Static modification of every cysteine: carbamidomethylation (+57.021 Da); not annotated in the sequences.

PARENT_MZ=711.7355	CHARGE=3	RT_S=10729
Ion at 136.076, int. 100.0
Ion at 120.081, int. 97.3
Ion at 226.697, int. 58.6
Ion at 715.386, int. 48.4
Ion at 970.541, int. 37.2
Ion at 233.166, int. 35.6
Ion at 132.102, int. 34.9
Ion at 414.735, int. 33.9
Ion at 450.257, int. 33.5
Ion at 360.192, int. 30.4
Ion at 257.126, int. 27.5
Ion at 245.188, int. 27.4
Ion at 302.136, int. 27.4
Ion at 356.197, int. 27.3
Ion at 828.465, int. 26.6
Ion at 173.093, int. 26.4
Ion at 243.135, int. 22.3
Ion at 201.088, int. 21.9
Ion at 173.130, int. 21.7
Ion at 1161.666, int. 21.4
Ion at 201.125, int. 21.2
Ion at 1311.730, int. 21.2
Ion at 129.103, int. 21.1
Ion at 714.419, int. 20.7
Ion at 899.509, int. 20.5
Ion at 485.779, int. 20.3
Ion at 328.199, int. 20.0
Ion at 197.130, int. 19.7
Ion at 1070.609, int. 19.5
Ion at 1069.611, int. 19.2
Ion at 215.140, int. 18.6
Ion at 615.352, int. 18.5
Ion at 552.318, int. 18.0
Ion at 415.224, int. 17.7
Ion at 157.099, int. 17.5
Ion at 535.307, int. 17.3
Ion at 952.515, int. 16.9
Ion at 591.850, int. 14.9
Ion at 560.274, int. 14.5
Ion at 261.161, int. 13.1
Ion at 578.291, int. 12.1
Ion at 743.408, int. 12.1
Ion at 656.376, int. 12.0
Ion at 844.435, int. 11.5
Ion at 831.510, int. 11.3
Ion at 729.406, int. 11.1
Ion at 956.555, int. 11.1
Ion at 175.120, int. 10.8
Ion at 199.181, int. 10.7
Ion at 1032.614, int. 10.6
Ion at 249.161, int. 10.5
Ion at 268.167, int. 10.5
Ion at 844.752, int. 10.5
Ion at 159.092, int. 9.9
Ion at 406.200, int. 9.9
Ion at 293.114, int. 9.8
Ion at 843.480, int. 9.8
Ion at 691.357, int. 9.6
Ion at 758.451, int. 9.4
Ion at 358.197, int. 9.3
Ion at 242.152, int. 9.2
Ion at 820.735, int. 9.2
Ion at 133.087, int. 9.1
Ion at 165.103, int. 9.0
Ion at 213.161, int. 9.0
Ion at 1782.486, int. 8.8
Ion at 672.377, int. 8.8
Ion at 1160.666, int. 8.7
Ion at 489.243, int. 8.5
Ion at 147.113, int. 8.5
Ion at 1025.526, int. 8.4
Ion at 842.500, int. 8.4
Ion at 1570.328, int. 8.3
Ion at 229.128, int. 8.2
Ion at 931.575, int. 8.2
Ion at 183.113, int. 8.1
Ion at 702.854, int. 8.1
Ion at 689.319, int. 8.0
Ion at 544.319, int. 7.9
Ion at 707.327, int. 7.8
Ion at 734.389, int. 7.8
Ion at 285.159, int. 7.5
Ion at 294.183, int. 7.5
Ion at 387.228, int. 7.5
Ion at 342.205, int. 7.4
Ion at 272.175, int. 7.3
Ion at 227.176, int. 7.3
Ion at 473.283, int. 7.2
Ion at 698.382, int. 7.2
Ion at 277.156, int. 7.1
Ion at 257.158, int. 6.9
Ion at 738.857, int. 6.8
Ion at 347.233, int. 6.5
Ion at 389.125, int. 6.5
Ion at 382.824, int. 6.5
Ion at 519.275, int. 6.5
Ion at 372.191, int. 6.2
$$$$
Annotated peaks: {"a2": 129.103, "y1": 132.102, "immonium Y": 136.076, "b2": 157.099, "y2-H2O": 227.176, "int AAV": 242.152, "y2": 245.188, "int GAGA": 257.126, "int APV": 268.167, "b4": 285.159, "int TAE": 302.136, "a5": 328.199, "int VLE": 342.205, "b5": 356.197, "int PVY": 360.192, "int LEY": 406.200, "int LTAE": 415.224, "int PVYLA": 544.319, "b7": 552.318, "int PVYLAA": 615.352, "b8": 715.386, "b9": 828.465, "b10": 899.509, "b11-H2O": 952.515, "b11": 970.541, "b12": 1069.611, "b12 isotope": 1070.609, "b14": 1311.730}
Peptide candidates:
1. VGAGAPVYLAAVLEYLTAEIL (0.99)
PTMs: none
Molecular formula: C101H161N21O29
Monoisotopic mass: 2132.1769 Da
Cleavages seen: 12 of 20
Observed mass: 2132.185 Da
Peptide ends: one end was not made by the enzyme
Order taken from the database: V1-G2, A3-G4, P6-V7, L13-E14, Y15-E19

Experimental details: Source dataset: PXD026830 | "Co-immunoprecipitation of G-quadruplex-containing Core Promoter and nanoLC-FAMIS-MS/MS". The sample under study is from Homo sapiens. Experimental condition: strain: HEK293T; material: nuclear extract; extract: pull-down with biotinylated G4-containing core promoter DNA; treatment: vehicle (DMSO). Protein cleavage by trypsin. Fragmentation: HCD; instrument: Orbitrap Exploris 480.